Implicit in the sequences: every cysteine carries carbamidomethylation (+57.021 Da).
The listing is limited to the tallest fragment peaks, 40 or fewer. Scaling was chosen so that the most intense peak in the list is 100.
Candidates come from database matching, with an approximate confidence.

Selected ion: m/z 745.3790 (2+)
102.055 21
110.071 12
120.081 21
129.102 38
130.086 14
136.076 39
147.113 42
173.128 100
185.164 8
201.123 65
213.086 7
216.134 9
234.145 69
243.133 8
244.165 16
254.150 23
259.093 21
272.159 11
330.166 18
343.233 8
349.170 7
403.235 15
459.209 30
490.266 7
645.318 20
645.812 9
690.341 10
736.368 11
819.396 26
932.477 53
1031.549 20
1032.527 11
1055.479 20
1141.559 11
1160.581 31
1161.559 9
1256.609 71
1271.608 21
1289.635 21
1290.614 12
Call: SLEEVIERANDSK [high]
Precursor mass error: +1.0 ppm; Intensity explained: 74%; Bond coverage: 8 of 12; Precursor neutral mass: 1488.743 Da; Stretches of unproven order: S1-L2, E7-N10
Ions assigned:
102.055 21 E immonium
110.071 12 unassigned
120.081 21 unassigned
129.102 38 y1-H2O
130.086 14 y1-NH3
136.076 39 unassigned
147.113 42 y1
173.128 100 a2
185.164 8 unassigned
201.123 65 b2
213.086 7 unassigned
216.134 9 y2-H2O
234.145 69 y2
243.133 8 int. LE
244.165 16 unassigned
254.150 23 unassigned
259.093 21 int. EE
272.159 11 unassigned
330.166 18 b3
343.233 8 unassigned
349.170 7 y3
403.235 15 unassigned
459.209 30 b4
490.266 7 unassigned
645.318 20 y11²⁺
645.812 9 unassigned
690.341 10 unassigned
736.368 11 parent-H2O²⁺
819.396 26 y7
932.477 53 y8
1031.549 20 y9
1032.527 11 unassigned
1055.479 20 unassigned
1141.559 11 unassigned
1160.581 31 y10
1161.559 9 unassigned
1256.609 71 b11
1271.608 21 y11-H2O
1289.635 21 y11
1290.614 12 unassigned

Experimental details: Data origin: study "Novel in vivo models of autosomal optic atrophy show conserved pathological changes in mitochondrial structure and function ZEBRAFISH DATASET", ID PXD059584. In terms of species, the sample is from Danio rerio. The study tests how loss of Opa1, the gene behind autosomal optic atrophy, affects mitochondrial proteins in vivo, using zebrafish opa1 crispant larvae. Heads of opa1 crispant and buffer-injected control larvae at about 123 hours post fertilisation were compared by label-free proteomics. Conditions of this sample: material: larval heads. The sample was digested using trypsin. What were the spectra measured on? Q Exactive. Processing: isotope clusters collapsed and converted to charge 1; other peaks left as measured.